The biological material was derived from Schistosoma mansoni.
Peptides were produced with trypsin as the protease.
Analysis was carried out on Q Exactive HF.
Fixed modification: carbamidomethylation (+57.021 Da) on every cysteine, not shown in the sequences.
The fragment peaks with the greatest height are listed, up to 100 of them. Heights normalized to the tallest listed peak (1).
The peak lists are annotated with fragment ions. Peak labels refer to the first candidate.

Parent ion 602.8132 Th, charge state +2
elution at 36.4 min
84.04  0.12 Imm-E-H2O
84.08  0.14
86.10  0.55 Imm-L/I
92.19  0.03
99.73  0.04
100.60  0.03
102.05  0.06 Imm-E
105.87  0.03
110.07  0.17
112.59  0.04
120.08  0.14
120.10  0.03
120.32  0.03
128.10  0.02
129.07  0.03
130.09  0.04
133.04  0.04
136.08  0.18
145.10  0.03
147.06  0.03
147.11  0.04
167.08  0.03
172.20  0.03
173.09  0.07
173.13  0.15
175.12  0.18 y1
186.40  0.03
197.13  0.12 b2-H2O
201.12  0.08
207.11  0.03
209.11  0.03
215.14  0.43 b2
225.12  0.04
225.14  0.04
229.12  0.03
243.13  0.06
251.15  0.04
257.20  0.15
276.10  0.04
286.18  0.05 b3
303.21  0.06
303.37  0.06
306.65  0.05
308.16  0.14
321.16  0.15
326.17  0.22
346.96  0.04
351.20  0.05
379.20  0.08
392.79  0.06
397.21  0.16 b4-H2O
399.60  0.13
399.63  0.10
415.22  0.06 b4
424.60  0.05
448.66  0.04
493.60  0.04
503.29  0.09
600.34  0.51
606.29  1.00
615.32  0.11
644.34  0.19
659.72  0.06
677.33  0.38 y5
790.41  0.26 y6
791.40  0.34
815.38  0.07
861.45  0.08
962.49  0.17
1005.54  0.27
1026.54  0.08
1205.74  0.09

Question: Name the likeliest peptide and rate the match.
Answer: TLAEIEEMLR (prob. 99%)